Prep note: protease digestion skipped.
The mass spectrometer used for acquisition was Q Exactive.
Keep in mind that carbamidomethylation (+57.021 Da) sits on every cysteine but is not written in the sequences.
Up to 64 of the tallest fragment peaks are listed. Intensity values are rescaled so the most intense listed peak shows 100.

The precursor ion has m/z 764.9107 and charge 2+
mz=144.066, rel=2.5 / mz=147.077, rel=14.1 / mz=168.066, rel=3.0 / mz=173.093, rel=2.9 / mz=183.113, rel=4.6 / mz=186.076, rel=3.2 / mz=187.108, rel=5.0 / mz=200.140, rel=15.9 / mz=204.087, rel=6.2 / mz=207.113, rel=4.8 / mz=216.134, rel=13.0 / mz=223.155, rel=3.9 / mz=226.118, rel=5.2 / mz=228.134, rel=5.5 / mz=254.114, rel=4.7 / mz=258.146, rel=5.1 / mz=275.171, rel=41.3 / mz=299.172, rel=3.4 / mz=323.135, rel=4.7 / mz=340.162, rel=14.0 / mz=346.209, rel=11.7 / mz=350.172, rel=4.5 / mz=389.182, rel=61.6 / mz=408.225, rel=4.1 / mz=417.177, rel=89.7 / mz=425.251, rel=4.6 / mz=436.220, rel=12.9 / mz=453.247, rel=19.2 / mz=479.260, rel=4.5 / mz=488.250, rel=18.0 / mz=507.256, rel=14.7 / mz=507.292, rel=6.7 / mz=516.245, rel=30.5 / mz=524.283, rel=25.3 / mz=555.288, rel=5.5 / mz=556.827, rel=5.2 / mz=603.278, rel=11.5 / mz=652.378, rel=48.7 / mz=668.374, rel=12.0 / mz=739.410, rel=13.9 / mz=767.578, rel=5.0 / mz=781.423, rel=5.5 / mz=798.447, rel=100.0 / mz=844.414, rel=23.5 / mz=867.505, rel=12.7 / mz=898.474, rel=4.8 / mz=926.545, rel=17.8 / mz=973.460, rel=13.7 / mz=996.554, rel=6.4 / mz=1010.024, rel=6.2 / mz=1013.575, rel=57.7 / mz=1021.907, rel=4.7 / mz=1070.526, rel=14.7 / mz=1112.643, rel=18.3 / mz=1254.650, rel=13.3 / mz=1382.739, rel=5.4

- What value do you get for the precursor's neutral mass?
  1527.807 Da. Working: subtract the proton mass 1.00728 from the m/z, then multiply by 2.

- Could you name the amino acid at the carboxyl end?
  Glutamine, i.e. Q.

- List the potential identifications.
  * (-17.03)-QAAYVSKPGANLAKQ	confident

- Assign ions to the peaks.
  y1: 147.077
VS internal: 187.108
AK internal: 200.140
SK internal: 216.134
a3: 226.118
NL internal: 228.134
b3: 254.114
y2-NH3: 258.146
y2: 275.171
ANL internal: 299.172
PGAN internal: 340.162
y3: 346.209
YVS internal: 350.172
a4: 389.182
b4: 417.177
PGANL internal: 453.247
a5: 488.250
y10 2+: 507.292
b5: 516.245
PGANLA internal: 524.283
y11 2+: 556.827
b6: 603.278
y8-NH3: 781.423
y8: 798.447
y9: 926.545
y10-NH3: 996.554
y10: 1013.575
b11: 1070.526
y11: 1112.643
b13: 1254.650
b14: 1382.739

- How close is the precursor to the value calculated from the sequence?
  We calculate m/z 764.9095, so the error is +1.5 ppm.

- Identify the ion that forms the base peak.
  The peak at m/z 798.447 is assigned to y8, which represents the last 8 residues (PGANLAKQ), charge 1+.